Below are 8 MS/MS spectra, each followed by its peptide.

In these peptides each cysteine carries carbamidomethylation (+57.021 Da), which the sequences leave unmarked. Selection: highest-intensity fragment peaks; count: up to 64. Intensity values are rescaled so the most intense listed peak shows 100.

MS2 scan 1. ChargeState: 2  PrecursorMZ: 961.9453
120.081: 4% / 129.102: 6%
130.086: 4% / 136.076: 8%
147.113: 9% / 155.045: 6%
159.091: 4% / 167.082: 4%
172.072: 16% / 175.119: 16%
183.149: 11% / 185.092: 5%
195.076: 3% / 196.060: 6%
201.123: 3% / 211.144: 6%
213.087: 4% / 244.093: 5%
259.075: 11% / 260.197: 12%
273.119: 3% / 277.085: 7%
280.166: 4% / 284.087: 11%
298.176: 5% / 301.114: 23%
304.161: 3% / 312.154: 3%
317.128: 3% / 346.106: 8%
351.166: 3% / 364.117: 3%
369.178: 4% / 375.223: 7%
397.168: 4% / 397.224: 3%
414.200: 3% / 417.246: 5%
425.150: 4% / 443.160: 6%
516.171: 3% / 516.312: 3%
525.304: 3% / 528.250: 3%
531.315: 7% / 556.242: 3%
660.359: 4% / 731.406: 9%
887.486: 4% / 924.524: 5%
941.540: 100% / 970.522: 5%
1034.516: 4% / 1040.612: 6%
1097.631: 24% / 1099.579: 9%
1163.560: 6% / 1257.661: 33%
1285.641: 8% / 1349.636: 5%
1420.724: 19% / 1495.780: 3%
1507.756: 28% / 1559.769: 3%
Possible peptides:
* EM(+15.99)SPLWEM(+15.99)VQEGVDIK (prob. 99%)
Calculated monoisotopic mass: 1921.8802 Da
Mass error: -2.1 ppm
Interpreted peaks: 129.102: y(1)-18; 130.086: y(1)-17; 147.113: y(1); 159.091: immonium W; 213.087: b(2)-64; 259.075: b(2)-18; 260.197: y(2); 277.085: b(2); 346.106: b(3)-18; 364.117: b(3); 375.223: y(3); 443.160: b(4)-18; 531.315: y(5); 556.242: b(5)-18; 660.359: y(6); 887.486: y(8); 970.522: y(9)-64; 1034.516: y(9); 1163.560: y(10); 1285.641: y(11)-64; 1349.636: y(11); 1495.780: y(13)-64; 1559.769: y(13)

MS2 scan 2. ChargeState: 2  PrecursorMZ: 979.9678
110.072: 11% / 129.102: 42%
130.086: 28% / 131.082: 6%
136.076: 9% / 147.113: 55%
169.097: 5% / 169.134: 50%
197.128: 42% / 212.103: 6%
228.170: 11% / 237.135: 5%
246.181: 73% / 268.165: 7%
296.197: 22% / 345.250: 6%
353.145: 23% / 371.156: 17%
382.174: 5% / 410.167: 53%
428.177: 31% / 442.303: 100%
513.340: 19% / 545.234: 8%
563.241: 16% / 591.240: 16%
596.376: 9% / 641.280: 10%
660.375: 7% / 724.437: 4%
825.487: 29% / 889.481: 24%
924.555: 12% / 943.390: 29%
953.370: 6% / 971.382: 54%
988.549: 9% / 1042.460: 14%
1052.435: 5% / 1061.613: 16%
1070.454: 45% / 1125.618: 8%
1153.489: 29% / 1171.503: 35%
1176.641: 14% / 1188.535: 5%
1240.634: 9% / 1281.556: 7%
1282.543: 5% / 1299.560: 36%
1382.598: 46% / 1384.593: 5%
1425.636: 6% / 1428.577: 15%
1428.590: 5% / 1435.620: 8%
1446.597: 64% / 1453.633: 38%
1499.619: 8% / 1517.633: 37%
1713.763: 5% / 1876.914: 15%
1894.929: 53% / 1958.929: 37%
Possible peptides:
* (-17.03)-QTGTGYQDHVTQM(+15.99)APVVK (prob. 99%)
Calculated monoisotopic mass: 1957.9204 Da
Mass error: +0.3 ppm
Interpreted peaks: 110.072: immonium H; 129.102: y(1)-18; 130.086: y(1)-17; 136.076: immonium Y; 147.113: y(1); 169.097: internal-AP; 169.134: internal-PV-28; 197.128: internal-PV; 228.170: y(2)-18; 237.135: internal-HV; 246.181: y(2); 268.165: internal-APV; 296.197: internal-PVV; 345.250: y(3); 353.145: b(4)-18; 371.156: b(4); 410.167: b(5)-18; 428.177: b(5); 442.303: y(4); 513.340: y(5); 591.240: b(6); 596.376: y(6)-64; 641.280: b(12)-18(2+); 660.375: y(6); 724.437: y(7)-64; 825.487: y(8)-64; 889.481: y(8); 924.555: y(9)-64; 943.390: a(9); 953.370: b(9)-18; 971.382: b(9); 988.549: y(9); 1042.460: a(10); 1052.435: b(10)-18; 1061.613: y(10)-64; 1070.454: b(10); 1125.618: y(10); 1153.489: b(11)-18; 1171.503: b(11); 1176.641: y(11)-64; 1240.634: y(11); 1281.556: b(12)-18; 1282.543: b(12)-17; 1299.560: b(12); 1382.598: b(13)-64; 1428.590: b(13)-18; 1446.597: b(13); 1453.633: b(14)-64; 1499.619: b(14)-18; 1517.633: b(14); 1713.763: b(16); 1958.929: precursor

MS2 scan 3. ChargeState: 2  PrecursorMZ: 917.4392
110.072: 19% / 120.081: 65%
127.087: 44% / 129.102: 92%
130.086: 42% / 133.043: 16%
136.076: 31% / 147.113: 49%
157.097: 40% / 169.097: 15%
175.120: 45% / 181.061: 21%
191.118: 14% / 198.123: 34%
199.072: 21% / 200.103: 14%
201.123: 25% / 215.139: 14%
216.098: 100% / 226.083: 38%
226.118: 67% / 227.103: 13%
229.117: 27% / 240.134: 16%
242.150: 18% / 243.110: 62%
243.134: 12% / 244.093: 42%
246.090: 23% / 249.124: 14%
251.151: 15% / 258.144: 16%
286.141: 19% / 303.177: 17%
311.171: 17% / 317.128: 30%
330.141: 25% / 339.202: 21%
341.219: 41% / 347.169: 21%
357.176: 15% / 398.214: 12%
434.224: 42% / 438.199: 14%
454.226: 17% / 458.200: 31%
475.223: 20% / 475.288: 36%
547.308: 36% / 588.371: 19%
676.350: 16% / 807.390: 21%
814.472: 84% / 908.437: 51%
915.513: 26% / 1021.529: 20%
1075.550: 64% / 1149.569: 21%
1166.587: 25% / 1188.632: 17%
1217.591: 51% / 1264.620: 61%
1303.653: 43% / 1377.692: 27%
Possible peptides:
* GVENMDICTPELNTLK (prob. 99%)
Calculated monoisotopic mass: 1832.8648 Da
Mass error: -0.5 ppm
Interpreted peaks: 129.102: a(2); 130.086: y(1)-17; 133.043: immonium C(cam); 147.113: y(1); 157.097: b(2); 258.144: a(3); 286.141: b(3); 357.176: internal-ELN; 475.288: y(4); 588.371: y(5); 814.472: y(7); 908.437: precursor-18(2+); 915.513: y(8); 1075.550: y(9); 1188.632: y(10); 1303.653: y(11)

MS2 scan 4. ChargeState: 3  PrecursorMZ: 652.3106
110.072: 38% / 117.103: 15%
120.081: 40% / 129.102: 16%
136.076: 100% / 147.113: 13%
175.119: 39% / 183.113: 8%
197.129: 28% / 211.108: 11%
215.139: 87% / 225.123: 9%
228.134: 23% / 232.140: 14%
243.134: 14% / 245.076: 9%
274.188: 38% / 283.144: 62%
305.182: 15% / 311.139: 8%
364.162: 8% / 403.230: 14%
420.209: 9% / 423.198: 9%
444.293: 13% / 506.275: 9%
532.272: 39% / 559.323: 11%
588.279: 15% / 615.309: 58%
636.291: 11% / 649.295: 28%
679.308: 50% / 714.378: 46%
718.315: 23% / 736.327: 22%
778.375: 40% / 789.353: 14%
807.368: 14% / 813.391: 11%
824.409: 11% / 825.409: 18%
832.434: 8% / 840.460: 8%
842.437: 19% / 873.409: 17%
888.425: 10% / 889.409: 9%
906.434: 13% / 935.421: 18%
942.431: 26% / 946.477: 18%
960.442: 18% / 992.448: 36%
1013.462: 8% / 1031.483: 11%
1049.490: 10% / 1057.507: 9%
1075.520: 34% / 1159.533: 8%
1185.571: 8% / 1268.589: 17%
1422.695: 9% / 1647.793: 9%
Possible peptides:
* ELPEHGLDSAQVM(+15.99)EEVR (prob. 99%)
Calculated monoisotopic mass: 1953.9102 Da
Mass error: -0.1 ppm
Interpreted peaks: 110.072: immonium H; 175.119: y(1); 215.139: a(2); 225.123: b(2)-18; 243.134: b(2); 274.188: y(2); 364.162: internal-PEH; 403.230: y(3); 423.198: internal-HGLD; 532.272: y(4); 588.279: b(5)-18; 615.309: y(5)-64; 649.295: internal-PEHGLD; 679.308: y(5); 714.378: y(6)-64; 778.375: y(6); 842.437: y(7)-64; 873.409: b(8)-18; 888.425: y(7)-18; 889.409: y(7)-17; 906.434: y(7); 960.442: b(9)-18; 1031.483: b(10)-18; 1049.490: b(10); 1159.533: b(11)-18; 1422.695: y(13)-64

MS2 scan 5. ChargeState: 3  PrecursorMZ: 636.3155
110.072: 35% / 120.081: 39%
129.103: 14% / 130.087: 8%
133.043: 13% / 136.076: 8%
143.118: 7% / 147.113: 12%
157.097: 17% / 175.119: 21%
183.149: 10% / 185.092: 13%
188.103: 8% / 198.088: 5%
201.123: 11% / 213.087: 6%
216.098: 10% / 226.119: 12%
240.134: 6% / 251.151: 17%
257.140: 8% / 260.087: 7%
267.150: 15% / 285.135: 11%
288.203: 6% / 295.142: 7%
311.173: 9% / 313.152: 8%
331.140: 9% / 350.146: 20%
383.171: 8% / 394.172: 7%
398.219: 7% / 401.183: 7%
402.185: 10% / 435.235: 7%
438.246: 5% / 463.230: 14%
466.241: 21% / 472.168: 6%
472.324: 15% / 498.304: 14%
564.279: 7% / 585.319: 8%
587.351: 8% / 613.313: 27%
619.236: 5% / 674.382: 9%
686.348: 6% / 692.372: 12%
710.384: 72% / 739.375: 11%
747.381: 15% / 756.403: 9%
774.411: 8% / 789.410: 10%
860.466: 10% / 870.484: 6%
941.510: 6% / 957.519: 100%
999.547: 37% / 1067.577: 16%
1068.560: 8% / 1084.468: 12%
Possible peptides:
* NTLHFPDSGDIPDHLTK (prob. 90%)
Calculated monoisotopic mass: 1905.9221 Da
Mass error: +1.4 ppm
Interpreted peaks: 110.072: immonium H; 120.081: immonium F; 129.103: y(1)-18; 130.087: y(1)-17; 147.113: y(1); 188.103: a(2); 198.088: b(2)-18; 216.098: b(2); 260.087: internal-DSG; 311.173: b(3)-18; 350.146: internal-PDH; 398.219: internal-LHF; 438.246: a(4); 463.230: internal-IPDH; 466.241: b(4); 472.168: internal-PDSGD; 498.304: y(4); 564.279: internal-PDHLT; 585.319: a(5); 613.313: b(5); 692.372: y(6)-18; 710.384: y(6); 1084.468: b(10)

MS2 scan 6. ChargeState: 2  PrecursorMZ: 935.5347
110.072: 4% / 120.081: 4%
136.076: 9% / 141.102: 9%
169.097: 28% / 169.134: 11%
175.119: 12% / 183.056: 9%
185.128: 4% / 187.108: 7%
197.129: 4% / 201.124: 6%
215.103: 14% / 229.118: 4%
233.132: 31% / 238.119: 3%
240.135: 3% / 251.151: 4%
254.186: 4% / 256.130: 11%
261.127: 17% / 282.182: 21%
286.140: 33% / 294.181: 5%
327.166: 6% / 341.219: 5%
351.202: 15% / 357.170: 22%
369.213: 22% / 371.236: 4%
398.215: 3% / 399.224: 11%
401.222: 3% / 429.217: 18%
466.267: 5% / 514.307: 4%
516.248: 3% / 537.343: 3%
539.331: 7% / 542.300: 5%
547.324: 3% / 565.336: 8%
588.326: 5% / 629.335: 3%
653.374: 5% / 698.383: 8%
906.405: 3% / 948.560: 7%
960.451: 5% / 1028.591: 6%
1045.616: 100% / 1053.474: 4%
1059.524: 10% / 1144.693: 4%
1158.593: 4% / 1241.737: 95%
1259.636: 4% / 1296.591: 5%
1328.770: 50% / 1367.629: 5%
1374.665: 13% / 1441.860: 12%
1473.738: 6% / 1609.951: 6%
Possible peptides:
* M(+15.99)LPALSPVPPVVNPAPVR (prob. 99%)
Calculated monoisotopic mass: 1869.0546 Da
Mass error: +0.1 ppm
Interpreted peaks: 141.102: internal-PA-28; 169.097: internal-PA; 175.119: y(1); 185.128: internal-AL; 197.129: b(2)-64; 201.124: internal-LS; 233.132: a(2); 261.127: b(2); 282.182: internal-LPA; 294.181: b(3)-64; 369.213: internal-PALS; 401.222: a(4); 429.217: b(4); 466.267: y(9)-17(2+); 514.307: a(5); 539.331: y(5); 542.300: b(5); 565.336: b(6)-64; 629.335: b(6); 653.374: y(6); 948.560: y(9); 1028.591: y(10)-17; 1045.616: y(10); 1144.693: y(11); 1241.737: y(12); 1328.770: y(13); 1441.860: y(14); 1609.951: y(16)

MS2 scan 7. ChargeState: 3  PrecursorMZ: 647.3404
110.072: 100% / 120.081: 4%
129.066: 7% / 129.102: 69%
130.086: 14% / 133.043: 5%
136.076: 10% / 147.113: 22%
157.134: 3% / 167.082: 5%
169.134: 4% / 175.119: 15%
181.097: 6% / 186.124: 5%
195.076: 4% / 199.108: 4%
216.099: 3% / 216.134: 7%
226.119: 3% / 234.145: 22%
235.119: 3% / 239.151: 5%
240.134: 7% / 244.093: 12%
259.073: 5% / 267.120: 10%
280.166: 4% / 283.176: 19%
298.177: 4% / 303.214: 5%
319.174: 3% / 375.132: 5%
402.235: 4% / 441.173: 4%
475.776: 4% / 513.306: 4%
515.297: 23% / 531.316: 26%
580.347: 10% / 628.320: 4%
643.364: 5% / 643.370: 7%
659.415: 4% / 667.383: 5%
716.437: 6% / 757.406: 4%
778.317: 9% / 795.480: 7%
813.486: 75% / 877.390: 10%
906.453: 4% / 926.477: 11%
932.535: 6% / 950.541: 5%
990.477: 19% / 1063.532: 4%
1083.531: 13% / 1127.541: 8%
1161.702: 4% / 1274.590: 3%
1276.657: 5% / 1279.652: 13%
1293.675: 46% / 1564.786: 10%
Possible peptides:
* KQM(+15.99)VCDVLHPGKPTVSK (prob. 99%)
Calculated monoisotopic mass: 1939.0019 Da
Mass error: -1.3 ppm
Interpreted peaks: 110.072: immonium H; 120.081: b(2)-18(2+); 129.102: y(1)-18; 130.086: y(1)-17; 133.043: immonium C(cam); 147.113: y(1); 181.097: internal-PT-18; 186.124: internal-GK; 199.108: internal-PT; 216.134: y(2)-18; 234.145: y(2); 235.119: internal-HP; 239.151: b(2)-18; 240.134: b(2)-17; 280.166: internal-PTV-18; 283.176: internal-PGK; 298.177: internal-PTV; 375.132: internal-VCD; 475.776: y(9)(2+); 513.306: y(5)-18; 531.316: y(5); 580.347: internal-PGKPTV; 659.415: y(6); 716.437: y(7); 778.317: b(6); 795.480: y(8)-18; 813.486: y(8); 877.390: b(7); 906.453: y(16)(2+); 926.477: b(8)-64; 932.535: y(9)-18; 950.541: y(9); 990.477: b(8); 1063.532: b(9)-64; 1127.541: b(9)

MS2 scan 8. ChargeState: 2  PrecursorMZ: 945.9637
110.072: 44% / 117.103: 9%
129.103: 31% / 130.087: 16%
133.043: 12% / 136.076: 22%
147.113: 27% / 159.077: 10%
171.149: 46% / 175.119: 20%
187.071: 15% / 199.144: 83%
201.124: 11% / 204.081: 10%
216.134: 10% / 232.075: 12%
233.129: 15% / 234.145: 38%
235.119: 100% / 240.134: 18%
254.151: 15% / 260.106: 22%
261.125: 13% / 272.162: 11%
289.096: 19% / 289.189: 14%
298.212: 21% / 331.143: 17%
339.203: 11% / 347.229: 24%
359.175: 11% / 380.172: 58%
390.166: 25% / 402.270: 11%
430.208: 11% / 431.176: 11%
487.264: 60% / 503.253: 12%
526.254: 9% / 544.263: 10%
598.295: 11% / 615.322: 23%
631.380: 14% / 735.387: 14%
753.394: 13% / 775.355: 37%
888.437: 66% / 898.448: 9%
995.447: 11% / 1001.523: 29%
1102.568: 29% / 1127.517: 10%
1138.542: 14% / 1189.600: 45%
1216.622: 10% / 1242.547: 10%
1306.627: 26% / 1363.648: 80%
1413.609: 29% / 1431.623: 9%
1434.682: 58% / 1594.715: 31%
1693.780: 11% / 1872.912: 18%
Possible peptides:
* HPYEILYNDDGNILSK (prob. 90%)
Calculated monoisotopic mass: 1889.9159 Da
Mass error: -1.6 ppm
Interpreted peaks: 110.072: immonium H; 129.103: y(1)-18; 130.087: y(1)-17; 136.076: immonium Y; 147.113: y(1); 216.134: y(2)-18; 234.145: y(2); 235.119: b(2); 347.229: y(3); 380.172: b(3)-18; 390.166: internal-PYE; 503.253: internal-PYEI; 631.380: y(6); 735.387: b(6)-18; 753.394: b(6); 898.448: b(7)-18; 1127.517: b(9)-18; 1138.542: y(10); 1242.547: b(10)-18; 1413.609: b(12)-18; 1431.623: b(12)

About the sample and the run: Species listed for the study: Spodoptera frugiperda and Trichoplusia ni. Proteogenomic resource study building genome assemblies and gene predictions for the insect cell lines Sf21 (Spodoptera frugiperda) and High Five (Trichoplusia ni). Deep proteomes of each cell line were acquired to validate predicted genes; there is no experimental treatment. enzyme=trypsin. Note that fragments of known charge are reported as if singly charged.